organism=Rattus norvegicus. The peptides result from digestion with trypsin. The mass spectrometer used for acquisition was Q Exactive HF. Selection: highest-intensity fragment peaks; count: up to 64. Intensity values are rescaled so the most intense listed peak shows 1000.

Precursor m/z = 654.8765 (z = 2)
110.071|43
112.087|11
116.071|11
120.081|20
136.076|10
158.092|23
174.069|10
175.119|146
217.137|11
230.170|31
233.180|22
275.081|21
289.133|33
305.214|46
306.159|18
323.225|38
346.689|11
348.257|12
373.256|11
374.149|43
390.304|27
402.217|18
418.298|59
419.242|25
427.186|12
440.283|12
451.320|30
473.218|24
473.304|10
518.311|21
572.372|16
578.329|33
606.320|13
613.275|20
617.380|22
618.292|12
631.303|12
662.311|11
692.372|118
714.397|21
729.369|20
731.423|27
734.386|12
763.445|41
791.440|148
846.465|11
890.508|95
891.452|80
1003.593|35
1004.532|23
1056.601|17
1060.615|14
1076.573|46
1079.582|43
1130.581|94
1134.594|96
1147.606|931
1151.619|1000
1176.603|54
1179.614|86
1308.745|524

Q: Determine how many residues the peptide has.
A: The peptide is 8 residues long.

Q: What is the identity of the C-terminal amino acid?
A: R = arginine.

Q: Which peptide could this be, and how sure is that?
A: (+304.21)-IC(+57.02)NVVLMR
ID confidence: 99%

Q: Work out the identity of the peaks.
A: immonium R-17 at 112.087 | y1-17 at 158.092 | y1 at 175.119 | y2-17 at 289.133 | whole tag at 305.214 | y2 at 306.159 | int(C(+57.02)NV) at 374.149 | a1 at 390.304 | y3-17 at 402.217 | b1 at 418.298 | y3 at 419.242 | int(C(+57.02)NVV) at 473.218 | y4 at 518.311 | b2 at 578.329 | y5 at 617.380 | b3 at 692.372 | y6-17 at 714.397 | y6 at 731.423 | a4 at 763.445 | b4 at 791.440 | b5 at 890.508 | y7 at 891.452 | b6 at 1003.593 | parent at 1308.745

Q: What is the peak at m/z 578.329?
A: For m/z 578.329, the assignment is b2: the first 2 residues (IC), charge 1+.

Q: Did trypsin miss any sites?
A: Count: 0.